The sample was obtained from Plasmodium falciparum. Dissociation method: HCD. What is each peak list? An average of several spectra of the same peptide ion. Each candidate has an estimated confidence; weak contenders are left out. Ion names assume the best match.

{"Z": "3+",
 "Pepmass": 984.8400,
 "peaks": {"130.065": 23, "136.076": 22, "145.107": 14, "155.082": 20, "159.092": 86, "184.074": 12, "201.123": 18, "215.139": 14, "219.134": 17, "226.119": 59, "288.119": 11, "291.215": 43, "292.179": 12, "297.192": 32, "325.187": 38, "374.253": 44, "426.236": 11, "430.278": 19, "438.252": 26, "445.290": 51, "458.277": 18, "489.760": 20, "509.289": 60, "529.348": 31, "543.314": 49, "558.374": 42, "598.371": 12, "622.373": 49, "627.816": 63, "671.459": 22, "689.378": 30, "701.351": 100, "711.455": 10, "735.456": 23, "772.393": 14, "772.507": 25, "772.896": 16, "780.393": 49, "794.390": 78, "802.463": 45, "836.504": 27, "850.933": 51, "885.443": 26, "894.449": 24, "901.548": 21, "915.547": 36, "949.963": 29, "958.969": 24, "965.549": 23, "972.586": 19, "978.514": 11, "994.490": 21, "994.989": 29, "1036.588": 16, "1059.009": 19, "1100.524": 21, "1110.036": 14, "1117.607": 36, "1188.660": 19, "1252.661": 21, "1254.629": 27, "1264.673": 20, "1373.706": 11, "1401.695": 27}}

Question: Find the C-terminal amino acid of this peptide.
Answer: It is lysine (K).

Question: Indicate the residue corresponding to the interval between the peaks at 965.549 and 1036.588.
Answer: A gap of 71.039 fits alanine (A), residue mass 71.037.

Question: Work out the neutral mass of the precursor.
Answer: Neutral mass = 3 × (m/z − 1.00728) = 2951.498 Da.

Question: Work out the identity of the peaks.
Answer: 145.11 = cleaved tag, 159.09 = imm W, 201.12 = int. SI, 215.14 = int. TL, 288.12 = int. SEA, 291.22 = y1, 292.18 = b1, 374.25 = y2-CH4SO, 438.25 = y2, 445.29 = y3-CH4SO, 458.28 = int. TSIR, 489.76 = b7++, 509.29 = y3, 558.37 = y4-CH4SO, 622.37 = y4, 627.82 = b9++, 671.46 = y5-CH4SO, 689.38 = b5-H2O, 701.35 = b10++, 735.46 = y5, 772.51 = y6-CH4SO, 794.39 = b11++, 836.50 = y6, 850.93 = b12++, 885.44 = b13-H2O++, 894.45 = b13++, 901.55 = y7-CH4SO, 949.96 = b14-H2O++, 958.97 = b14++, 965.55 = y7, 972.59 = y8-CH4SO, 978.51 = b7, 994.49 = b15++, 994.99 = b15++ iso1, 1036.59 = y8, 1059.01 = b16++, 1100.52 = b17-H2O++, 1188.66 = y10-CH4SO, 1252.66 = y10, 1254.63 = b9, 1373.71 = a10, 1401.70 = b10

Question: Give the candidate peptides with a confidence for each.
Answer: [iTRAQ4plex]-FNTSIRDFEFWLSEAETLLAM[Oxidation]K[iTRAQ4plex] (confidence 0.99)

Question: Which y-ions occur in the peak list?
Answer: y1, y2, y3, y4, y5, y6, y7, y8 and y10.